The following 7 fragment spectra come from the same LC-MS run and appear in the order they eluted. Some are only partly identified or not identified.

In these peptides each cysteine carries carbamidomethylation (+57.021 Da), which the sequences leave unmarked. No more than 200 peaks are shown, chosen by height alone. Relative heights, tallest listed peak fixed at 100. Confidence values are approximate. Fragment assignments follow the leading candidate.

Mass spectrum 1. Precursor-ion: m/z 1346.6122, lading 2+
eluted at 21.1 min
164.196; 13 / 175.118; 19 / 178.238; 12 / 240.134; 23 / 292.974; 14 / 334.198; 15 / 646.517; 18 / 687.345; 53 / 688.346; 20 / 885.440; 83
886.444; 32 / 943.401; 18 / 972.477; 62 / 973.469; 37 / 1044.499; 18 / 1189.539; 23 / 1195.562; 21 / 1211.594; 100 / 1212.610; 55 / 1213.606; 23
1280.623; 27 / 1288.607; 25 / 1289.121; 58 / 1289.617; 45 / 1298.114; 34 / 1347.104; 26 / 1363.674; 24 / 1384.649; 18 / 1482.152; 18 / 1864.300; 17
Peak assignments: 175.118 (y1); 687.345 (y6); 885.440 (y8); 972.477 (y9); 1211.594 (y12); 1280.623 (y13-H3PO4); 1195.562 (b12-H2O); 240.134 (PAA internal); 688.346 (y6 isotope); 886.444 (y8 isotope)
Candidate: AKPAAQSEEETATS[Phospho]PAASPTPQSAER
Confidence in the match: 0.50
Measured neutral mass: 2691.210 Da

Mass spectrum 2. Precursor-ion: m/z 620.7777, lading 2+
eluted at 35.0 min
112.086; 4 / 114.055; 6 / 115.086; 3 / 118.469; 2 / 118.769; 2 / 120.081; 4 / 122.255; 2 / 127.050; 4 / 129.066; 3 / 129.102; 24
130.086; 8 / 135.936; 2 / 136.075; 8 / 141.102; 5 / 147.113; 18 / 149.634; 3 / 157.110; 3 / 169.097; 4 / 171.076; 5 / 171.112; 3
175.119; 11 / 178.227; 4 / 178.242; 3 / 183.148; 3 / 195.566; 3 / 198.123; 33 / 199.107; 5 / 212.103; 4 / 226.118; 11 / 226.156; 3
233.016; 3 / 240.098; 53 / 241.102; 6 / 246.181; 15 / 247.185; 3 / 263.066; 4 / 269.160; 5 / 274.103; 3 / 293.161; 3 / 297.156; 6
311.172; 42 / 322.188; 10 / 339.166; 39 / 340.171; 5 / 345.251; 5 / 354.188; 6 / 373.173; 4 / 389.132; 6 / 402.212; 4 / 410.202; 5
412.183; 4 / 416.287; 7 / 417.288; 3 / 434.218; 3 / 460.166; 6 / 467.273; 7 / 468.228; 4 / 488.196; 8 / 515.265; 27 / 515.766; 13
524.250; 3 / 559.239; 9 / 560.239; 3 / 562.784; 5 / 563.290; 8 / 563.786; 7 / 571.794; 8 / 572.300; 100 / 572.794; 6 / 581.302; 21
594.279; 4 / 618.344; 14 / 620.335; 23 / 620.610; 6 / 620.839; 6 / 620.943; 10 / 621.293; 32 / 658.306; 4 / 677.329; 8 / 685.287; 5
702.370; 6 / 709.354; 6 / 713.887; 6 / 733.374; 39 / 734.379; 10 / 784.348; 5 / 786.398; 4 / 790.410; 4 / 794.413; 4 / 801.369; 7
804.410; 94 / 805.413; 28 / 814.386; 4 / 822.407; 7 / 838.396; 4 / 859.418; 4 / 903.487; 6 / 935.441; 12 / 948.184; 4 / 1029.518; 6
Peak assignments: 147.113 (y1); 246.181 (y2); 345.251 (y3); 416.287 (y4); 618.344 (y6); 733.374 (y7); 804.410 (y8); 114.055 (b1); 171.076 (b2); 129.102 (y1-H2O); 130.086 (y1-NH3); 786.398 (y8-H2O); 1029.518 (y11-H3PO4); 515.265 (y11-H3PO4 2+); 240.098 (b3-H3PO4); 339.166 (b4-H3PO4); 410.202 (b5-H3PO4); 571.794 (precursor-H3PO4 2+); 171.112 (VA internal); 274.103 (ADS internal); 373.173 (VADS internal); 389.132 (ADSD internal); 241.102 (b3-H3PO4 isotope); 247.185 (y2 isotope); 340.171 (b4-H3PO4 isotope); 417.288 (y4 isotope); 515.766 (y11-H3PO4 2+ isotope); 734.379 (y7 isotope); 805.413 (y8 isotope)
Candidate: [Acetyl]-AGS[Phospho]VADSDAVVK
Confidence in the match: 0.99
Measured neutral mass: 1239.541 Da; Order not shown by the fragments: S3-V4, S7-D8

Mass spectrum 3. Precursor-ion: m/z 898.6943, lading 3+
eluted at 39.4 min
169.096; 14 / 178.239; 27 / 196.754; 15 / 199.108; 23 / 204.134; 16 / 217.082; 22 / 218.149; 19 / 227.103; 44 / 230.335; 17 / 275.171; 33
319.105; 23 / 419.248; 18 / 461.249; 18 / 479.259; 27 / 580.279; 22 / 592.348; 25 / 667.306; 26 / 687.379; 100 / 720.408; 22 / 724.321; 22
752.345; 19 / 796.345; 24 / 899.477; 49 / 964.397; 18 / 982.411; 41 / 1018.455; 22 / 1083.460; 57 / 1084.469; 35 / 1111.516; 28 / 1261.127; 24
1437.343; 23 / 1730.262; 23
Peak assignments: 218.149 (y2); 580.279 (y6); 667.306 (y7); 796.345 (y8); 982.411 (y10); 1083.460 (y11); 217.082 (b2); 964.397 (y10-H2O); 1084.469 (y11 isotope)
Candidate: SENESLS[Phospho]PEESENVTGEESSGSMAK
Confidence in the match: 0.65
Other possibilities: SENES[Phospho]LSPEESENVTGEESSGSMAK [0.15]; SENESLSPEES[Phospho]ENVTGEESSGSMAK [0.10]
Measured neutral mass: 2693.061 Da

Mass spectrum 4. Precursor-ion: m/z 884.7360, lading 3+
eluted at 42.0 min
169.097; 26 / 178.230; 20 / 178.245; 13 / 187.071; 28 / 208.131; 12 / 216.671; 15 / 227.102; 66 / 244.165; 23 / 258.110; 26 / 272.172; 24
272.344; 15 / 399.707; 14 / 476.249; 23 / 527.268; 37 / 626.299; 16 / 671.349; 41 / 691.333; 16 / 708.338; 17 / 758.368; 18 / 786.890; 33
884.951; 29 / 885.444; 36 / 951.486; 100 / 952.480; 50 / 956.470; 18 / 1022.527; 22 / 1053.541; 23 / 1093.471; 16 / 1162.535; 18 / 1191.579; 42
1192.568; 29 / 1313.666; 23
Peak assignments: 272.172 (y2); 671.349 (y6); 758.368 (y7); 956.470 (y9); 1053.541 (y10); 527.268 (y10 2+); 1162.535 (y22 2+)
Candidate: QAEDTISNASSQLSS[Phospho]PPTSPQSSPR
Confidence in the match: 0.40
Other possibilities: QAEDTISNASSQLS[Phospho]SPPTSPQSSPR [0.20]; QAEDTIS[Phospho]NASSQLSSPPTSPQSSPR [0.10]; QAEDTISNASS[Phospho]QLSSPPTSPQSSPR [0.10]
Measured neutral mass: 2651.186 Da

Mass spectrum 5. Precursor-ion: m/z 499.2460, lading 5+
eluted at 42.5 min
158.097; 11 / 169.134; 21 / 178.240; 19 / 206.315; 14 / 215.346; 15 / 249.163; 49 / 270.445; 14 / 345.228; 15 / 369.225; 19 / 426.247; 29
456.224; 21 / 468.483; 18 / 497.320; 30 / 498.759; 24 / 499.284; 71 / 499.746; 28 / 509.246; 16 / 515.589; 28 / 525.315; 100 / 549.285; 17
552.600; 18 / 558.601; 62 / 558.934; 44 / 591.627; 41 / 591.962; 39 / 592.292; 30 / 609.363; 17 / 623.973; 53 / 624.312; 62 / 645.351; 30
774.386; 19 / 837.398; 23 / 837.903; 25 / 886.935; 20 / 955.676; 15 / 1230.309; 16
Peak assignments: 345.228 (y3); 645.351 (y5); 774.386 (y6); 456.224 (y7 2+); 515.589 (y13 3+); 837.398 (y14 2+); 558.601 (y14 3+); 886.935 (y15 2+); 591.627 (y15 3+); 623.973 (y16 3+); 426.247 (b4-H3PO4); 525.315 (b5-H3PO4); 558.934 (y14 3+ isotope); 591.962 (y15 3+ isotope); 592.292 (y15 3+ 2nd isotope); 624.312 (y16 3+ isotope); 837.903 (y14 2+ isotope)
Candidate: RTVS[Phospho]VPVEGRPHGEHEYHLGR
Confidence in the match: 0.60
Other possibilities: RT[Phospho]VSVPVEGRPHGEHEYHLGR [0.30]
Measured neutral mass: 2491.194 Da

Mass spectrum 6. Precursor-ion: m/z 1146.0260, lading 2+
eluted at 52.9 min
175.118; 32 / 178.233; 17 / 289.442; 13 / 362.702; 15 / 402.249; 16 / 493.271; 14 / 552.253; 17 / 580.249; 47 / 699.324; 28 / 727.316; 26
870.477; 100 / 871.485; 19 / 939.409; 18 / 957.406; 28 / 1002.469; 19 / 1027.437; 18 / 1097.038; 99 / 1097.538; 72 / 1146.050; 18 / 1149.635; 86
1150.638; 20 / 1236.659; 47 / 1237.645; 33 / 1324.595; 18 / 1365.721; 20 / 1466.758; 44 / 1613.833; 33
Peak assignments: 175.118 (y1); 402.249 (y3); 870.477 (y8); 580.249 (b6); 727.316 (b7); 957.406 (b9); 1149.635 (y11-H3PO4); 1236.659 (y12-H3PO4); 1365.721 (y13-H3PO4); 1466.758 (y14-H3PO4); 1613.833 (y15-H3PO4); 939.409 (b9-H2O); 552.253 (a6); 699.324 (a7); 1097.038 (precursor-H3PO4 2+); 871.485 (y8 isotope); 1097.538 (precursor-H3PO4 2+ isotope); 1150.638 (y11-H3PO4 isotope)
Candidate: GAQADHFTESPLS[Phospho]PGSQVQVR
Confidence in the match: 0.90
Measured neutral mass: 2290.037 Da; Order not shown by the fragments: G1-H6, T8-E9, S10-S13, P14-V18, Q19-V20

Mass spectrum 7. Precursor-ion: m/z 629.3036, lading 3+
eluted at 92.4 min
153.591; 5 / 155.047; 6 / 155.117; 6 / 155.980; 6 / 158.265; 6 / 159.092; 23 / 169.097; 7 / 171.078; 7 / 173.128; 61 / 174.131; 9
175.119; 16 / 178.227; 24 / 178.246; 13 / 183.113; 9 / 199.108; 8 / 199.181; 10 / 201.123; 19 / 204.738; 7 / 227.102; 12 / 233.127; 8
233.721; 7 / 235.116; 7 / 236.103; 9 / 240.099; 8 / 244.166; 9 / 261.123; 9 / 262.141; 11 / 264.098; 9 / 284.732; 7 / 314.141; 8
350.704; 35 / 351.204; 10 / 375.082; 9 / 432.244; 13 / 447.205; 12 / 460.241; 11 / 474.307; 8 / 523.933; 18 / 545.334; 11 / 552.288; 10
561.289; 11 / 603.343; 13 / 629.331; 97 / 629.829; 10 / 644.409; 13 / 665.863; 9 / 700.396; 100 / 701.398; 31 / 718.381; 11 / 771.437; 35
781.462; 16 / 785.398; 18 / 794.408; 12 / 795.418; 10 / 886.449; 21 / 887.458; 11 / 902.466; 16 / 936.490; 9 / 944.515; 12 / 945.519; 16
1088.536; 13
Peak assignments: 175.119 (y1); 474.307 (y4); 603.343 (y5); 700.396 (y6); 350.704 (y6 2+); 771.437 (y7); 902.466 (y8); 1088.536 (y9); 201.123 (b2); 794.408 (y14-H3PO4 2+); 183.113 (b2-H2O); 886.449 (b8-H3PO4); 173.128 (a2); 169.097 (AP internal); 199.108 (PE-CO internal); 227.102 (PE internal); 233.127 (PY-CO internal); 261.123 (PY internal); 447.205 (PYW internal); 159.092 (immonium W); 174.131 (a2 isotope); 351.204 (y6 2+ isotope); 701.398 (y6 isotope); 887.458 (b8-H3PO4 isotope)
Candidate: SLVGT[Phospho]PYWMAPEVISR
Confidence in the match: 0.95
Measured neutral mass: 1884.889 Da; Order not shown by the fragments: S1-L2, V3-Y7, V13-S15

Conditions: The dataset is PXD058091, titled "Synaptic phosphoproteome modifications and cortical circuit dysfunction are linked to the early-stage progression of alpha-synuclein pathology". Sample: Mus musculus. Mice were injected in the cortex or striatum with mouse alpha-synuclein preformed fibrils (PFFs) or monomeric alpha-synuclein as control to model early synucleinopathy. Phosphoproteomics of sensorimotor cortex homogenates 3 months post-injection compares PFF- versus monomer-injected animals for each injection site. Sample conditions: strain: C57; material: sensorimotor cortex homogenate; treatment: alpha-synuclein preformed fibrils; time: 3 months post-injection; extract: phosphopeptide enrichment (PolyMAC). Protein digestion was performed with trypsin. Peptides were fragmented with HCD and the spectra were recorded on Orbitrap Fusion Lumos.